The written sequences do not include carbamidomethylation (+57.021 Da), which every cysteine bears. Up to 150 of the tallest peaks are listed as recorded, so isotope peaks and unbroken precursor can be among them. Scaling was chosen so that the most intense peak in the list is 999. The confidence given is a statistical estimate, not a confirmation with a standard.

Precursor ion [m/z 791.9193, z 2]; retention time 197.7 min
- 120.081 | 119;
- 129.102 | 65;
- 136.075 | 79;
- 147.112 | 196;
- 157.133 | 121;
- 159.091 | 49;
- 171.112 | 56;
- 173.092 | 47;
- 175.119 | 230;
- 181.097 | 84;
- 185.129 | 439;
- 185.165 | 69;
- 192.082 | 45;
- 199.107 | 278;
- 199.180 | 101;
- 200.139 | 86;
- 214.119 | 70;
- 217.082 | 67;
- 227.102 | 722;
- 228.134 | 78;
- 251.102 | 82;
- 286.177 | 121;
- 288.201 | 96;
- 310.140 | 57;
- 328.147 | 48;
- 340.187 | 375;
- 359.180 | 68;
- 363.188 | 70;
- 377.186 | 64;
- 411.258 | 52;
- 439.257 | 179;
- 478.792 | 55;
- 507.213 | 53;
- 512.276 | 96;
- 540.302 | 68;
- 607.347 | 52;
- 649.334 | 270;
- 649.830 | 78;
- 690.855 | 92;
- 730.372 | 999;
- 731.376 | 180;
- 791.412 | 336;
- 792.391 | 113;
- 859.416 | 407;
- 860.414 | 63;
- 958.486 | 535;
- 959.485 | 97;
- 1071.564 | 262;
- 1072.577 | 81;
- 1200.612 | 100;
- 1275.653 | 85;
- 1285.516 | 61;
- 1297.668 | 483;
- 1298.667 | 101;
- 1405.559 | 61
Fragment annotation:
175.119,y1 +R
288.201,y2 +I
730.372,y6
859.416,y7 +E
958.486,y8 +V
1071.564,y9 +I
1200.612,y10 +E
1297.668,y11 +P
649.334,y11^2
185.129,b2 +LA
286.177,b3 +T
512.276,b5 +PE
690.855,y12-18^2
607.347,b6-18
157.133,a2
171.112,TP-28 internal
173.092,AT internal
181.097,TP-18 internal
199.107,TP internal
217.082,SE internal
227.102,PE internal
340.187,PEI internal
439.257,PEIV internal
649.830,y11^2 13C
731.376,y6 13C
860.414,y7 13C
959.485,y8 13C
1072.577,y9 13C
1298.667,y11 13C
Suggested sequence: LATPEIVEPSEEIR [0.99]
PTMs: none | Elemental formula: C69H115N17O25 | Matched intensity: 75% | Bond coverage: 9 of 13 | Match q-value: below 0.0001 | Residues the ladder does not order: L1-A2, P9-E12

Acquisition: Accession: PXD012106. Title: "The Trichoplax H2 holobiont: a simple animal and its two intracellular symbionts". Sample source (organism): Trichoplax sp. H2. Sample conditions: material: whole animals. The proteins underwent trypsin digestion. Spectra from Q Exactive, fragmentation method HCD.